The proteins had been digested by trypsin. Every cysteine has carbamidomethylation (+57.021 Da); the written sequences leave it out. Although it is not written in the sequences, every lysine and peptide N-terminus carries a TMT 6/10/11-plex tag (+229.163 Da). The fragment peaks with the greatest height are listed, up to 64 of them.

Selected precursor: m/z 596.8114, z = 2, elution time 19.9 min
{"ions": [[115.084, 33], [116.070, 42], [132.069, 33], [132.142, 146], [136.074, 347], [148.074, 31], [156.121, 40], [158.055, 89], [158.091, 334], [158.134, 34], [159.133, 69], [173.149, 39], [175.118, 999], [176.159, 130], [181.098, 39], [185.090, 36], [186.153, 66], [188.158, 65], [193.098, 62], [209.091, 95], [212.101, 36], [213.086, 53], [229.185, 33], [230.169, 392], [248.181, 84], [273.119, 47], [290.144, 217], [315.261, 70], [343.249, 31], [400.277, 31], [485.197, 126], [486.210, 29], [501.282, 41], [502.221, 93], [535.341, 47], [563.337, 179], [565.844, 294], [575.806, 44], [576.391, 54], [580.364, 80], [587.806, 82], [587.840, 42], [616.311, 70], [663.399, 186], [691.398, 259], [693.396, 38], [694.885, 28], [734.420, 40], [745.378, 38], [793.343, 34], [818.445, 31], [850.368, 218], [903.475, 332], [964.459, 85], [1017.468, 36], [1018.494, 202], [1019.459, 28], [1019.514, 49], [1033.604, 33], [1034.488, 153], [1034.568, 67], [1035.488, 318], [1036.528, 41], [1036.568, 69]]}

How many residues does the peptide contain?
Residues: 8.

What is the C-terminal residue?
Arginine, i.e. R.

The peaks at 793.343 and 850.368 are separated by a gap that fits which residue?
A difference of 57.025 is observed; it matches glycine (G), residue mass 57.021.

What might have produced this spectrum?
LGYQPDDR - 98%

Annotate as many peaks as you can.
* 136.074 = imm Y
* 158.091 = y1-NH3
* 175.118 = y1
* 185.090 = internal PD-CO
* 213.086 = internal PD
* 230.169 = tag ion
* 273.119 = y2-NH3
* 290.144 = y2
* 315.261 = a1
* 343.249 = b1
* 400.277 = b2
* 485.197 = y4-NH3
* 502.221 = y4
* 535.341 = a3
* 563.337 = b3
* 587.806 = prec-H2O++
* 663.399 = a4
* 691.398 = b4
* 793.343 = y6
* 850.368 = y7
* 903.475 = b6
* 1018.494 = b7

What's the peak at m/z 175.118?
That's y1 at m/z 175.118, in other words the last residue (R), charge 1+.

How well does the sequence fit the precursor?
From the calculated m/z, 596.8116, an error of -0.4 ppm follows.

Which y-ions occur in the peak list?
y1, y2, y4, y6 and y7.